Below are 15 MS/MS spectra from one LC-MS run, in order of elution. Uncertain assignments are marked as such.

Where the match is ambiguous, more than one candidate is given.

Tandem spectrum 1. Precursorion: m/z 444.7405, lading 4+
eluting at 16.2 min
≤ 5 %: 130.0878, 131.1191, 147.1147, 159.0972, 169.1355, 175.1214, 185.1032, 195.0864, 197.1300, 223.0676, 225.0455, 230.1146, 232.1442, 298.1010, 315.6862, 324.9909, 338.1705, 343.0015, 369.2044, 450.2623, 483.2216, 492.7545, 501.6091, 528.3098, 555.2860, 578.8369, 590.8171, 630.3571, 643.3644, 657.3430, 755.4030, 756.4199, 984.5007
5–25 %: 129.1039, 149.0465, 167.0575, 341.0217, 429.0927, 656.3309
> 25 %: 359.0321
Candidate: IC[+57.0215]HGKPVTQVTWHGR
Certainty: fairly confident, 90%
Alternatives: -
Formula: C78H122N26O20S
Precursor mass error: +15.7 ppm
Bond coverage: 9 of 14
From protein: Ribosome biogenesis protein BOP1 (BOP1, Q14137)
Organism: Homo sapiens
Precursor neutral mass: 1774.933 Da
Order taken from the database: I1-C2, H3-K5, P6-V7, T8-Q9
Assigned peaks: 175.1214 (y1), 185.1032 (y3^2), 232.1442 (y2), 338.1705 (b6-18^2), 369.2044 (y3), 492.7545 (y8^2), 501.6091 (y13^3), 555.2860 (y4), 590.8171 (y10^2), 656.3309 (y5), 755.4030 (y6), 984.5007 (y8)

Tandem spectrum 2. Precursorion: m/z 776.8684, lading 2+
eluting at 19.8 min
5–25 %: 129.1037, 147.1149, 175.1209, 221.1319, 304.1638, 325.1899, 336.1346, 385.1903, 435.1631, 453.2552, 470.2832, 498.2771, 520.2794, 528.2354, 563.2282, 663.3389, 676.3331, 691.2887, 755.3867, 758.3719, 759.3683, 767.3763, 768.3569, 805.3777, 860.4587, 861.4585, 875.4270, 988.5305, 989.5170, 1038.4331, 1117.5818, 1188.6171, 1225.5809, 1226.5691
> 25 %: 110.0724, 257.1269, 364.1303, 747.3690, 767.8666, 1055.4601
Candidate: AGQAGLPC[+57.0215]DYTANSK
Certainty: fairly confident, 90%
Alternatives: -
Formula: C64H101N19O24S
Precursor mass error: +15.1 ppm
Bond coverage: 6 of 14
From protein: Major centromere autoantigen B (CENPB, P07199)
Organism: Homo sapiens
Precursor neutral mass: 1551.722 Da
Order taken from the database: A1-Q3, P7-Y10, T11-S14
Assigned peaks: 129.1037 (y1-18), 147.1149 (y1), 257.1269 (b3), 385.1903 (b5), 498.2771 (b6), 520.2794 (y5), 528.2354 (y9^2), 767.8666 (precursor-18^2), 768.3569 (precursor-17^2), 1038.4331 (y9-17), 1055.4601 (y9), 1225.5809 (y11)

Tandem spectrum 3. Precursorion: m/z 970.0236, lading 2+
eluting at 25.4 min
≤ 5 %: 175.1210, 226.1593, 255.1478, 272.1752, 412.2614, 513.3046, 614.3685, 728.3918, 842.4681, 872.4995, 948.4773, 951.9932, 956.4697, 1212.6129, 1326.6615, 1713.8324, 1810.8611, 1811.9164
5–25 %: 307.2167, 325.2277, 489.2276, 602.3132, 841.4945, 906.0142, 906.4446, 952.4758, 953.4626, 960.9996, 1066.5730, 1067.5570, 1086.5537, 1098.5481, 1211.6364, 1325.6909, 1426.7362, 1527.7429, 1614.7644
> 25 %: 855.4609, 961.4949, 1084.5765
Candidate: KPVSTTNLQDPGVLGC[+57.0215]PR
Certainty: confident, 99%
Alternatives: -
Formula: C82H139N25O27S
Precursor mass error: +17.2 ppm
Bond coverage: 12 of 17
From protein: Nuclear pore complex protein Nup205 (NUP205, Q92621)
Organism: Homo sapiens
Precursor neutral mass: 1938.033 Da
Order taken from the database: K1-P2, Q9-D10, P11-V13, G15-C16
Assigned peaks: 175.1210 (y1), 226.1593 (b2), 255.1478 (y2-17), 272.1752 (y2), 307.2167 (b3-18), 325.2277 (b3), 412.2614 (b4), 489.2276 (y4), 513.3046 (b5), 602.3132 (y5), 614.3685 (b6), 728.3918 (b7), 841.4945 (b8), 855.4609 (y8), 952.4758 (y9-18), 953.4626 (y9-17), 960.9996 (precursor-18^2), 961.4949 (precursor-17^2), 1066.5730 (b10-18), 1067.5570 (b10-17), 1084.5765 (b10), 1098.5481 (y10), 1211.6364 (y11), 1325.6909 (y12), 1426.7362 (y13), 1527.7429 (y14)

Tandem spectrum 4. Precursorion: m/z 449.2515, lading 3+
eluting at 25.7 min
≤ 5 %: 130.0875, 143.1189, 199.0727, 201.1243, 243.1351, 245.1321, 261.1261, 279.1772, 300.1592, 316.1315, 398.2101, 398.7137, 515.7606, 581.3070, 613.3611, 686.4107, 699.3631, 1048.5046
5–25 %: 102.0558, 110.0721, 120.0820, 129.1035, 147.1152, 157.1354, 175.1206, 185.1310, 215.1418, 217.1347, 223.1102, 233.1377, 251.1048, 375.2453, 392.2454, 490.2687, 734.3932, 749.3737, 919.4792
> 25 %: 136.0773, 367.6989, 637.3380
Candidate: LALEGLTEDKEK
Certainty: fairly confident, 90%
Alternatives: -
Formula: C58H100N14O22
Precursor mass error: +14.1 ppm
Bond coverage: 5 of 11
From protein: Golgin subfamily B member 1 (GOLGB1, Q14789)
Organism: Homo sapiens
Precursor neutral mass: 1344.733 Da
Order taken from the database: L1-A2, G5-L6, T7-E11
Assigned peaks: 102.0558 (E immonium), 129.1035 (y1-18), 130.0875 (y1-17), 147.1152 (y1), 157.1354 (a2), 185.1310 (b2), 515.7606 (y9-18^2), 581.3070 (y10^2), 749.3737 (y6), 919.4792 (y8), 1048.5046 (y9)

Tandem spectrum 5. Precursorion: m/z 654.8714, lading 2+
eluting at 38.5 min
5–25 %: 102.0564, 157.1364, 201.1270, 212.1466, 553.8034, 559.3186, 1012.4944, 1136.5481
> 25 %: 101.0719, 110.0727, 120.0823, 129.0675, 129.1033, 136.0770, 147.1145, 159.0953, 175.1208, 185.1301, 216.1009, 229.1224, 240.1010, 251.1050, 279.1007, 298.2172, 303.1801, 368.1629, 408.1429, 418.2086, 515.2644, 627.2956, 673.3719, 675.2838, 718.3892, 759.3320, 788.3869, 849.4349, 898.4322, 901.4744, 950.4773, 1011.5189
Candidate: LAILDQELEHK
Certainty: fairly confident, 90%
Alternatives: -
Formula: C58H97N15O19
Precursor mass error: +15.1 ppm
Bond coverage: 4 of 10
From protein: TP53-binding protein 1 (TP53BP1, Q12888)
Organism: Homo sapiens
Precursor neutral mass: 1307.728 Da
Order taken from the database: L1-A2, D5-H10
Assigned peaks: 101.0719 (Q immonium), 102.0564 (E immonium), 110.0727 (H immonium), 129.1033 (y1-18), 147.1145 (y1), 157.1364 (a2), 185.1301 (b2), 298.2172 (b3), 553.8034 (y9-18^2), 898.4322 (y7), 1011.5189 (y8)

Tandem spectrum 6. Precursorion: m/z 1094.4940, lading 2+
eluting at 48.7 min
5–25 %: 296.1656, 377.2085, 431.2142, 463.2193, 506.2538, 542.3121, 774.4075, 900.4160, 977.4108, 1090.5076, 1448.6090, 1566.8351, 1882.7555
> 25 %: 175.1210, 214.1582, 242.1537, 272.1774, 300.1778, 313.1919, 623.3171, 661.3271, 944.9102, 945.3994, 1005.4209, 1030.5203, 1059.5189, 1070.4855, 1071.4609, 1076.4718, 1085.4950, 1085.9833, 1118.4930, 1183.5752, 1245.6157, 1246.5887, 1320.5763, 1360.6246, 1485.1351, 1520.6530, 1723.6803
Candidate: IWMYNC[+57.0215]HIGGSFSEETEK
Certainty: fairly confident, 90%
Alternatives: -
Formula: C96H138N24O31S2
Precursor mass error: +15.2 ppm
Bond coverage: 6 of 17
From protein: Lysyl oxidase homolog 2 (LOXL2, Q9Y4K0)
Organism: Homo sapiens
Precursor neutral mass: 2186.973 Da
Order taken from the database: I1-W2, Y4-H7, G9-E14, T16-K18
Assigned peaks: 272.1774 (a2), 300.1778 (b2), 377.2085 (y3), 431.2142 (b3), 506.2538 (y4), 944.9102 (y16^2), 1005.4209 (b7), 1070.4855 (y10), 1085.4950 (precursor-18^2), 1085.9833 (precursor-17^2), 1183.5752 (y11)

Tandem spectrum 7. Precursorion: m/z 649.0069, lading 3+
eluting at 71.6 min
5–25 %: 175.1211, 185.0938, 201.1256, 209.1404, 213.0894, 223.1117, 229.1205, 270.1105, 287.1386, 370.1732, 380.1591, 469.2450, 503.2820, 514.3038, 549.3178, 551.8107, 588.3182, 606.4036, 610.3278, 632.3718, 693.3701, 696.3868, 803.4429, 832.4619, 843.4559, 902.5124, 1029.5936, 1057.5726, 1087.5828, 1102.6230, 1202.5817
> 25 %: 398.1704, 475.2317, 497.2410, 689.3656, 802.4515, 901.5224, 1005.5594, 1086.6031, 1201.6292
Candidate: QALEEAATADLDITEINK
Certainty: tentative, 60%
Alternatives: -
Precursor neutral mass: 1943.999 Da
Assigned peaks: 503.2820 (y4)

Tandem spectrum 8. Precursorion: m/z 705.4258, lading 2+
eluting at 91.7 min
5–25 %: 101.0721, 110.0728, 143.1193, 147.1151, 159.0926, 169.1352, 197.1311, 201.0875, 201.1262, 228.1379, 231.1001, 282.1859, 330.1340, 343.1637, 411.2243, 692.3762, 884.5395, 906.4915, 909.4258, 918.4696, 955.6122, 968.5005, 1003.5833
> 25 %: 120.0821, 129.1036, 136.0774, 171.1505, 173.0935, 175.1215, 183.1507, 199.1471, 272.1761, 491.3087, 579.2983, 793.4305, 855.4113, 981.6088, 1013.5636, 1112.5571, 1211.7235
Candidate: VVTEPPVVTLLDK
Certainty: fairly confident, 90%
Alternatives: -
Formula: C65H112N14O20
Precursor mass error: +13.7 ppm
Bond coverage: 3 of 12
From protein: Volume-regulated anion channel subunit LRRC8E (LRRC8E, Q6NSJ5)
Organism: Homo sapiens
Precursor neutral mass: 1408.837 Da
Order taken from the database: T3-E4, P5-D12
Assigned peaks: 129.1036 (y1-18), 147.1151 (y1), 171.1505 (a2), 199.1471 (b2), 282.1859 (b3-18), 411.2243 (b4-18), 491.3087 (y9^2), 981.6088 (y9), 1211.7235 (y11)

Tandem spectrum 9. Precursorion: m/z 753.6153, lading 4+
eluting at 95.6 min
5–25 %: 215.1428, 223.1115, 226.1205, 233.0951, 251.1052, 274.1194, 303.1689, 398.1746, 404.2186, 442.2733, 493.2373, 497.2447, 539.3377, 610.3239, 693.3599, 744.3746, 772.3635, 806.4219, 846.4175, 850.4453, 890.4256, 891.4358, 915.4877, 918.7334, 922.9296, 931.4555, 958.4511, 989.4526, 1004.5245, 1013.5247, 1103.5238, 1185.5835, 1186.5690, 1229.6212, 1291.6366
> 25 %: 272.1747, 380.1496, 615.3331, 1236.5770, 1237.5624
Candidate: SGDAAIVDMVPGKPM[+15.9949]C[+57.0215]VESFSDYPPLGR
Certainty: doubtful, 30%
Alternatives: SGDAAIVDM[+15.9949]VPGKPMC[+57.0215]VESFSDYPPLGR - doubtful, 30%
The fragments leave the site open.
Precursor neutral mass: 3010.432 Da
Assigned peaks, assuming the first: 442.2733 (y4), 497.2447 (b6-18), 539.3377 (y5)

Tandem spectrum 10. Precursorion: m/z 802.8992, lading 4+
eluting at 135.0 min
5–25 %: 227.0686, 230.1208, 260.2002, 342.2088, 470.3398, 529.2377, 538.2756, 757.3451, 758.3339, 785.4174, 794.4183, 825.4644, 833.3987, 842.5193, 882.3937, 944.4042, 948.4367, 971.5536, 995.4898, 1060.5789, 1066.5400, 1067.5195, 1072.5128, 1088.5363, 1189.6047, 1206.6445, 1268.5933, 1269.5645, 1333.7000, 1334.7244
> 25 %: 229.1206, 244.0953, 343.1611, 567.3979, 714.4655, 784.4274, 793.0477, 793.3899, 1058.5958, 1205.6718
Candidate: FQDATAVVPPMC[+57.0215]LLPNSHYEQVMTAFGGK
Certainty: tentative, 60%
Alternatives: -
Precursor neutral mass: 3207.568 Da
Assigned peaks: 793.0477 (y21^3), 793.3899 (y8-17), 833.3987 (y15^2), 1067.5195 (y10)

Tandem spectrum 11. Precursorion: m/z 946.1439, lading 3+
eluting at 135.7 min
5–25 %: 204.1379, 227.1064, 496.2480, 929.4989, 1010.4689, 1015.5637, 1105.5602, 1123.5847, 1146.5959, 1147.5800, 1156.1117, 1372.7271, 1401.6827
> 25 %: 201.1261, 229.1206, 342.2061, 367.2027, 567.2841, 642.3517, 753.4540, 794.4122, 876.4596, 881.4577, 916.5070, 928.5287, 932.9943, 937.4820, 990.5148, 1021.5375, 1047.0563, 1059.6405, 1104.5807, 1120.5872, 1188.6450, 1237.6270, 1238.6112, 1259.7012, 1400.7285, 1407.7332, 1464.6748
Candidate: [-17.0265]-QGWTVLHEAVSTGDPEMVYTVLQHR
Certainty: tentative, 60%
Alternatives: -
Precursor neutral mass: 2835.410 Da
Assigned peaks: 916.5070 (y7), 1015.5637 (y8), 1146.5959 (y9), 1372.7271 (y11), 1464.6748 (b14)

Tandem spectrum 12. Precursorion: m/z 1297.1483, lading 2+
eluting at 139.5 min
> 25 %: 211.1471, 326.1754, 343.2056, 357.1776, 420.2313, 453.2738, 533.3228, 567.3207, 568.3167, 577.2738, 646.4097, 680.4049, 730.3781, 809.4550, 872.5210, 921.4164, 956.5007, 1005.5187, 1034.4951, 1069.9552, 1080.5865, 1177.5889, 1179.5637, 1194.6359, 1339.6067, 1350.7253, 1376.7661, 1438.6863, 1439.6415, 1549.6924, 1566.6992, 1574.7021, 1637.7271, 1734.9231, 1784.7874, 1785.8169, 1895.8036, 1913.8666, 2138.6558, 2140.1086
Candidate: IQDPLIEFAQVC[+57.0215]SSDEDILC[+57.0215]LK
Certainty: fairly confident, 90%
Alternatives: -
Formula: C112H181N27O39S2
Precursor mass error: +14.2 ppm
Bond coverage: 9 of 21
From protein: Transcription elongation factor SPT6 (SUPT6H, Q7KZ85)
Organism: Homo sapiens
Precursor neutral mass: 2592.282 Da
Order taken from the database: I1-D3, P4-L5, Q10-V11, S13-L19, C20-K22
Assigned peaks: 357.1776 (b3), 420.2313 (y3), 453.2738 (internal-PLIE), 567.3207 (b5), 680.4049 (b6), 809.4550 (b7), 956.5007 (b8), 1179.5637 (y10), 1339.6067 (y11), 1549.6924 (y13-17), 1566.6992 (y13), 1637.7271 (y14), 1784.7874 (y15), 1913.8666 (y16)

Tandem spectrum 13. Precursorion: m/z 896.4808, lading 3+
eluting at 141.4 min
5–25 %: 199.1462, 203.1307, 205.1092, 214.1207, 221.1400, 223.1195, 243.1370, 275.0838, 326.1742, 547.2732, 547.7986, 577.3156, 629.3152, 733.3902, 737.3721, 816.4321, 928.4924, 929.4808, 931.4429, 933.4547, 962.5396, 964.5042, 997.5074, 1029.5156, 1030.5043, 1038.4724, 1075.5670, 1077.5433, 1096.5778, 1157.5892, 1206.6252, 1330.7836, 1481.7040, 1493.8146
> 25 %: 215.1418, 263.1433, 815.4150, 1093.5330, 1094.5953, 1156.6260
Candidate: EITVSNIHQAIC[+57.0215]NIPFLDFLTNK
Certainty: tentative, 60%
Alternatives: -
Precursor neutral mass: 2686.421 Da
Assigned peaks: 215.1418 (a2), 243.1370 (b2), 326.1742 (b3-18), 547.7986 (y9^2), 733.3902 (internal-PFLDFL), 737.3721 (y6), 1075.5670 (b10-18), 1077.5433 (y9-17), 1094.5953 (y9), 1206.6252 (b11)

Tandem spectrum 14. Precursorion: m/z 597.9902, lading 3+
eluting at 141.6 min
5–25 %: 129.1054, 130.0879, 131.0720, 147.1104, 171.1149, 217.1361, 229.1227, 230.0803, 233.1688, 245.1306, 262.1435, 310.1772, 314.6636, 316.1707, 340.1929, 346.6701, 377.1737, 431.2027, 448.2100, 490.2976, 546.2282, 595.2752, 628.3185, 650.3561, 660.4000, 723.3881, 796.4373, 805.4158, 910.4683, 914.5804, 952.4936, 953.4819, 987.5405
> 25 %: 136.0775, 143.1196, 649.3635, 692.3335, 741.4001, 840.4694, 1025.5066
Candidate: AENSIILNGSVMVSTTR
Certainty: tentative, 60%
Alternatives: -
Precursor neutral mass: 1790.949 Da
Assigned peaks: 628.3185 (b6), 741.4001 (b7), 796.4373 (y15^2)

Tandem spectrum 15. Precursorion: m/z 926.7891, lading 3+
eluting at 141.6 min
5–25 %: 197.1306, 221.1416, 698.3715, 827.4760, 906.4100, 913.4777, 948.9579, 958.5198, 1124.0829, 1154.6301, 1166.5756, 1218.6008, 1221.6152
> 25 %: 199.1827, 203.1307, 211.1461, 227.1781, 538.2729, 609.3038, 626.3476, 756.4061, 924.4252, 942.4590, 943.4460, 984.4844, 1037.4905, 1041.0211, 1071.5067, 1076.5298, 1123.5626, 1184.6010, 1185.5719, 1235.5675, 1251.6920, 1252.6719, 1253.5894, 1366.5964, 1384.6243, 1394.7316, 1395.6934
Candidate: ETGQEHELIESMPLLEWFANNYK
Certainty: fairly confident, 90%
Alternatives: -
Formula: C125H184N30O40S
Precursor mass error: +16.1 ppm
Bond coverage: 9 of 22
From protein: Eukaryotic peptide chain release factor subunit 1 (ETF1, P62495)
Organism: Homo sapiens
Precursor neutral mass: 2777.345 Da
Order taken from the database: E1-L8, E10-S11, P13-L14, W17-F18, N20-K23
Assigned peaks: 538.2729 (y4), 609.3038 (y5), 906.4100 (b8-18), 924.4252 (b8), 942.4590 (y7), 1037.4905 (b9), 1071.5067 (y8), 1076.5298 (b18-18^2), 1166.5756 (y9-18), 1184.6010 (y9), 1235.5675 (b11-18), 1253.5894 (b11), 1366.5964 (b12-18), 1384.6243 (b12), 1394.7316 (y11)

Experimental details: The sample originates from Homo sapiens. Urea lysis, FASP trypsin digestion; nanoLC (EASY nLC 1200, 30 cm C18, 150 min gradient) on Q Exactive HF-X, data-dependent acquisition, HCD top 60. Recorded for this sample: strain: HK-2; material: cells. Protease used: trypsin. The technique used to fragment the peptides was HCD.